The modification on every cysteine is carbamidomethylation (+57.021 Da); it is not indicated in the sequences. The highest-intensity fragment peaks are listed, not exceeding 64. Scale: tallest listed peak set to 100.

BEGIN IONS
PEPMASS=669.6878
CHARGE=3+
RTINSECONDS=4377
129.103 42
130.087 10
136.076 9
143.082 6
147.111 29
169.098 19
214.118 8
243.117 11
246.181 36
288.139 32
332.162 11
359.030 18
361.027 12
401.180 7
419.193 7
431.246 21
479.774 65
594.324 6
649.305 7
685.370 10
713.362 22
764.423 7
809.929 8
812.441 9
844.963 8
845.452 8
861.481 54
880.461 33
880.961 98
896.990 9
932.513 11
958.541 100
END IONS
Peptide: GVMLPAYSMVPPGIANYVK
Chance of being right: 90%
PTMs: none
Chemical formula: C93H147N21O24S2
Explained intensity: 62%
Backbone bonds with an ion: 7 of 18
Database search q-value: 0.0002
Protein: Oligopeptide ABC transporter, periplasmic oligopeptide-binding protein (BruAb2_0685, Q577U2)
Location: 318-336
Organism: Brucella abortus
Measured neutral mass: 2006.042 Da
Identified fragments: a2 at 129.103, y1-17 at 130.087, immonium Y at 136.076, y1 at 147.111, PA internal at 169.098, y2 at 246.181, b3 at 288.139, PAY internal at 332.162, PAYS internal at 419.193, y8(2+) at 431.246, y9(2+) at 479.774, y5 at 594.324, PAYSMV internal at 649.305, y7 at 764.423, y8 at 861.481, y9 at 958.541

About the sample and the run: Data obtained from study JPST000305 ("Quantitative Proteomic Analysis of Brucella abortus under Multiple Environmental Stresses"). Sample species: Brucella abortus. Digest: trypsin. Instrument = Q Exactive.